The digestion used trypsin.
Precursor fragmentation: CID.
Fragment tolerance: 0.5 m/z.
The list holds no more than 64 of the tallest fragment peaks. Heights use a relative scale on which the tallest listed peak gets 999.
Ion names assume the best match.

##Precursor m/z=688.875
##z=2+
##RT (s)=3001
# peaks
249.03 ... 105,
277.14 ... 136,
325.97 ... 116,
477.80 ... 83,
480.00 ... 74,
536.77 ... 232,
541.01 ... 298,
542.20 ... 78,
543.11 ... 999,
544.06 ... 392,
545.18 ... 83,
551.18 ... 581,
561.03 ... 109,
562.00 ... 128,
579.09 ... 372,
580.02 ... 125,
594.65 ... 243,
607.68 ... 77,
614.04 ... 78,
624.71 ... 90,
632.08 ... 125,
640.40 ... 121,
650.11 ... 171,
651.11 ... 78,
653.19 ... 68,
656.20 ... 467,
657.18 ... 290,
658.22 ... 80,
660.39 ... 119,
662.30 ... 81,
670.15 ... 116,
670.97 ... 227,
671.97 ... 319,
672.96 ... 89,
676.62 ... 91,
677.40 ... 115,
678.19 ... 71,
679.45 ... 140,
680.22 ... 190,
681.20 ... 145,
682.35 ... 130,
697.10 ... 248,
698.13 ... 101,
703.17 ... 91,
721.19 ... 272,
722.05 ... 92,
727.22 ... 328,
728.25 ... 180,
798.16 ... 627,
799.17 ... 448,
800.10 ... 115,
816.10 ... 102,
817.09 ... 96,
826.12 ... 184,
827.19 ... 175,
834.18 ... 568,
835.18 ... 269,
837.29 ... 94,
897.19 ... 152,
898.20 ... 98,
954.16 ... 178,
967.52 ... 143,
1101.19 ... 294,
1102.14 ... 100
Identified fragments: 543.11 [y5], 656.20 [y6], 727.22 [y7], 798.16 [y8], 594.65 [y11²⁺], 480.00 [b4], 579.09 [b5], 650.11 [b6], 721.19 [b7], 834.18 [b8], 561.03 [b5-H2O], 562.00 [b5-NH3], 632.08 [b6-H2O], 703.17 [b7-H2O], 551.18 [a5], 544.06 [y5 isotope], 580.02 [b5 isotope], 651.11 [b6 isotope], 722.05 [b7 isotope], 728.25 [y7 isotope], 835.18 [b8 isotope]
Peptide: STYQVAALPLN[+0.9840]AK
P(correct): 90%
Modifications: deamidation on N11 | Calculated monoisotopic mass: 1375.7347 Da | Bond coverage: 6 of 12 | Neutral mass: 1375.735 Da | Order not shown by the fragments: S1-T2, Y3-Q4, P9-K13